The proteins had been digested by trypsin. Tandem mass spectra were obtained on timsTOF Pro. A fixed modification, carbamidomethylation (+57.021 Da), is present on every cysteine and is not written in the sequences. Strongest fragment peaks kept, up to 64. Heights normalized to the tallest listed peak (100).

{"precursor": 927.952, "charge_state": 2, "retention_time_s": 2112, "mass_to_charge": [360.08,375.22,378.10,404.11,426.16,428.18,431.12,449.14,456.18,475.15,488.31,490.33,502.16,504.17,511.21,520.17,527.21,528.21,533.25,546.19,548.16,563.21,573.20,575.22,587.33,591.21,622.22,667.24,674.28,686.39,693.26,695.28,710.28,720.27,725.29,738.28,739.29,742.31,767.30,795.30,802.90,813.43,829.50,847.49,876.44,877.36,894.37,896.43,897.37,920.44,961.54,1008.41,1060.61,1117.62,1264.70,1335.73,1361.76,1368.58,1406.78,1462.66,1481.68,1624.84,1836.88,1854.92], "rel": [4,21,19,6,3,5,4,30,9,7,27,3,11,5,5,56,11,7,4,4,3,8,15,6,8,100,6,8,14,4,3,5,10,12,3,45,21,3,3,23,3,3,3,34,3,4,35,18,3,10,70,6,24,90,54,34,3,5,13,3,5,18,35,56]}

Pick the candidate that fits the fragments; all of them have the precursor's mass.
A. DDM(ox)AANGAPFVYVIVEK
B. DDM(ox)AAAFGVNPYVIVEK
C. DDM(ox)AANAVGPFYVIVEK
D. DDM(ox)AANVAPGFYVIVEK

Option B, DDM(ox)AAAFGVNPYVIVEK.

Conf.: confident
Labelled peaks:
ion	m/z
y4	488.31
y7	847.49
y8	961.54
y9	1060.61
y10	1117.62
y11	1264.70
y12	1335.73
y13	1406.78
y15	1624.84
b3	378.10
b4	449.14
b5	520.17
b6	591.21
b7	738.28
b8	795.30
b9	894.37
b10	1008.41
b3-18	360.08
b4-18	431.12
b5-64	456.18
b5-18	502.16
b6-64	527.21
b6-18	573.20
b7-64	674.28
b7-18	720.27
b14-18	1462.66
a7	710.28
a8	767.30